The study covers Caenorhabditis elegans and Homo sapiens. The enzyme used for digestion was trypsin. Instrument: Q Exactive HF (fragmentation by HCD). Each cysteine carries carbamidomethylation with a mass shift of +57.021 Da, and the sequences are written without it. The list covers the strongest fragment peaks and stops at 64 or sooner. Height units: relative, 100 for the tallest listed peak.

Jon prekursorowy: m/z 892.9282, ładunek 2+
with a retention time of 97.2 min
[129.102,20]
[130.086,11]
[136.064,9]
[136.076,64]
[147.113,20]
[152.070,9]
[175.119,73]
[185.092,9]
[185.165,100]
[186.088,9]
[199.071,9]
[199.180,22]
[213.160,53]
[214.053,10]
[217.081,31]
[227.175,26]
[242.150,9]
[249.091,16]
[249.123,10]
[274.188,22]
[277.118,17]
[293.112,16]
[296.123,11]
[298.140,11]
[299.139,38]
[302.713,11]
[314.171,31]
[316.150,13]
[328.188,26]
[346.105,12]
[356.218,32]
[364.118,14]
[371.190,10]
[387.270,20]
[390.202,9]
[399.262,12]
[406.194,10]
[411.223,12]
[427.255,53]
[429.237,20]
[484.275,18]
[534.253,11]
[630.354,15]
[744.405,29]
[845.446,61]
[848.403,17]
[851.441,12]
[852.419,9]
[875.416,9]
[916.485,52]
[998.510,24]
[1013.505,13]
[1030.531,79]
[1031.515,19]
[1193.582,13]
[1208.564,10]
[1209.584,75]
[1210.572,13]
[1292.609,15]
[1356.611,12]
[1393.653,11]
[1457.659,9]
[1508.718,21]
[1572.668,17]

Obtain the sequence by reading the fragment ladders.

Precursor record: m/z 892.9282 | charge 2+ | neutral mass 1783.842 Da.

From the C-terminus, the y series, with water plus one proton (19.018) as its origin:
y1 175.119: +156.101 = R
y2 274.188: +99.069 = V
y3 387.270: +113.082 = L/I
y5 630.354: +243.084 = a gap that could be D + Q, or E + N, or G + W
y6 744.405: +114.051 = N
y7 845.446: +101.041 = T
y8 916.485: +71.039 = A
y9 1030.531: +114.046 = N
y10 1193.582: +163.051 = Y
y11 1356.611: +163.029 = M(+31.99)
y12 1457.659: +101.048 = T
y13 1572.668: +115.009 = D
MH+ minus the last y ion: 212.18 = a stretch that the mass alone does not identify

Reading from the N-terminal end, the b series starts at a proton (1.007):
b2 213.160: +212.153 = a gap that could be L/I + V
b3 328.188: +115.028 = D
b4 429.237: +101.049 = T

The steps fix (212.153 Da)DTM[+31.9898]YNATN(243.084 Da)LVR, where a mass stands for residues that they leave open. Any L could be I.

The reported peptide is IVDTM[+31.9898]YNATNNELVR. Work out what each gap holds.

212.153 = IV (calculated 212.152)
243.084 = NE (calculated 243.086)
Calculated mass 1783.841 Da; observed 1783.842 Da.

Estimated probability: 0.90
Interpreted peaks: 136.08 Imm-Y; 175.12 y1; 185.17 a2; 186.09 int(NA); 199.07 int(DT-H2O); 213.16 b2; 217.08 int(DT); 274.19 y2; 298.14 int(VDT-H2O); 316.15 int(VDT); 328.19 b3; 387.27 y3; 411.22 b4-H2O; 429.24 b4; 630.35 y5; 744.41 y6; 845.45 y7; 916.49 y8; 1013.51 y9-NH3; 1030.53 y9; 1193.58 y10; 1356.61 y11; 1457.66 y12; 1572.67 y13